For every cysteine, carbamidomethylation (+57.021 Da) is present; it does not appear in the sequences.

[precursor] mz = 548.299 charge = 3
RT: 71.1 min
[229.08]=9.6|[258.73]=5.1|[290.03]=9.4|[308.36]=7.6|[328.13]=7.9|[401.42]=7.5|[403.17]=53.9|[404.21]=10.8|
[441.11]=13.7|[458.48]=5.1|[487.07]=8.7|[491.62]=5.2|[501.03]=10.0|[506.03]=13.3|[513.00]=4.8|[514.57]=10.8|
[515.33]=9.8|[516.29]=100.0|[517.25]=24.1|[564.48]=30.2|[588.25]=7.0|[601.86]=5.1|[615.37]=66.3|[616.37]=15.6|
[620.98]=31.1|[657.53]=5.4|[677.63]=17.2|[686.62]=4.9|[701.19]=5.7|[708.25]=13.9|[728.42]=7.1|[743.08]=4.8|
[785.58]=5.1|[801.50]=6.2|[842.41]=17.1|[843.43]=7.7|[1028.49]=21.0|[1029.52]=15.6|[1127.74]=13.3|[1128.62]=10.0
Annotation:
- 290.03: y2 +DR
- 403.17: y3 +I
- 516.29: y4 +L
- 258.73: y4++
- 615.37: y5 +V
- 308.36: y5++
- 801.50: y6 +W
- 401.42: y6++
- 458.48: y8++ +GG
- 601.86: y11++ +TDA
- 708.25: y13++ +VL
- 229.08: b2 +VE
- 328.13: b3 +V
- 441.11: b4 +L
- 728.42: b7 +TDA
- 842.41: b9 +GG
- 1028.49: b10 +W
- 514.57: b10++
- 564.48: b11++ +V
- 620.98: b12++ +L
- 677.63: b13++ +I
- 404.21: y3 iso1
- 517.25: y4 iso1
- 616.37: y5 iso1
- 843.43: b9 iso1
- 1029.52: b10 iso1
Plausible peptides:
1) VEVLTDAGGWVLIDR	very strong
Matched intensity: 83% | Backbone bonds with an ion: 9 of 14 | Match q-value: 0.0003 | Residues whose order the peaks leave open: V1-E2, T5-A7, D14-R15

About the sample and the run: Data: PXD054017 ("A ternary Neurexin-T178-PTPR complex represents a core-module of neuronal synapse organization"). Organisms in this study: Mus musculus and Rattus norvegicus. The sample: material: brain membrane fraction; treatment: affinity purification with anti-TAFA1; method: Orbitrap Elite, CID top10. Proteolysis was carried out with trypsin. The fragmentation method was CID. Expect fragment mass errors of up to 0.5 m/z.